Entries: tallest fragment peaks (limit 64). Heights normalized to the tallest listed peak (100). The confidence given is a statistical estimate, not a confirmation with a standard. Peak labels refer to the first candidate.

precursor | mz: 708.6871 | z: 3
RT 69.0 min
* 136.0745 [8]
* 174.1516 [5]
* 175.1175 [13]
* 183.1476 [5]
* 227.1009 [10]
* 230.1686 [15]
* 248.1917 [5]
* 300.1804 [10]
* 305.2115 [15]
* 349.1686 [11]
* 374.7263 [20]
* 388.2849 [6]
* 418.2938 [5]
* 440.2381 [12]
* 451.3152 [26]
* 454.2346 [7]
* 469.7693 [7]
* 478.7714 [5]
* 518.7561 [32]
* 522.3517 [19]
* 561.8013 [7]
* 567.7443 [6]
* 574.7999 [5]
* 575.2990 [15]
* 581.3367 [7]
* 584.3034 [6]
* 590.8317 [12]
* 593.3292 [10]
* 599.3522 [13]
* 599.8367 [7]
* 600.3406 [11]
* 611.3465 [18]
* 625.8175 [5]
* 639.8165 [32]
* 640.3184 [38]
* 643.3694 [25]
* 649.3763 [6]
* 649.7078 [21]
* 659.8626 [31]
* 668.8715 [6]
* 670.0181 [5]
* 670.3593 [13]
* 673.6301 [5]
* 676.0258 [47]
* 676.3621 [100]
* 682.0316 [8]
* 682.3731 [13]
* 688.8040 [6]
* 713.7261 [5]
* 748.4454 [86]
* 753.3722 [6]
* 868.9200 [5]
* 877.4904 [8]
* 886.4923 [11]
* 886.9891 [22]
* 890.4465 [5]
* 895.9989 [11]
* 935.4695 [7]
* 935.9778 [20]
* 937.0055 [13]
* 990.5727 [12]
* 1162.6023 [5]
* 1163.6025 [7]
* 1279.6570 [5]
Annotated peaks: parent-H3PO4+++ isotope = 676.3621; y4 = 748.4454; parent-H3PO4+++ = 676.0258; b8-H3PO4++ isotope = 640.3184; b8-H3PO4++ = 639.8165; b6-H3PO4++ = 518.7561; y1 = 451.3152; y4++ = 374.7263; y2 = 522.3517; b7-H3PO4++ = 575.2990; whole tag = 305.2115; y6 = 990.5727; b3-H3PO4++ = 349.1686; y5 = 877.4904; b5-H3PO4++ = 454.2346; b6++ = 567.7443; b8++ = 688.8040
Top hit: [+304.2071]-S[+79.9663]RS[+79.9663]PLELEPEAK[+304.2071]
Reliability: 99%
Modifications: a TMTpro tag on the N-terminus, phosphorylation on S1, phosphorylation on S3 and a TMTpro tag on K12; Explained intensity: 51%; Backbone bonds with an ion: 5 of 11; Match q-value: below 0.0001; Source protein: DNA damage-binding protein 2 (DDB2, Q92466); Protein positions: 24-35; Order not shown by the fragments: S1-E6, P9-E10

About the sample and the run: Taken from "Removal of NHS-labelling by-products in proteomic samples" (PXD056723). Organisms in this study: Homo sapiens and Bos taurus. The sample: strain: Expi293; material: cell line tryptic peptides; treatment: pooled quench conditions; extract: phosphopeptide enriched (Zr IMAC); pooled channels: Tris, hydroxylamine, methylamine quench. enzyme=trypsin. Acquisition details: instrument Orbitrap Ascend, fragmentation HCD.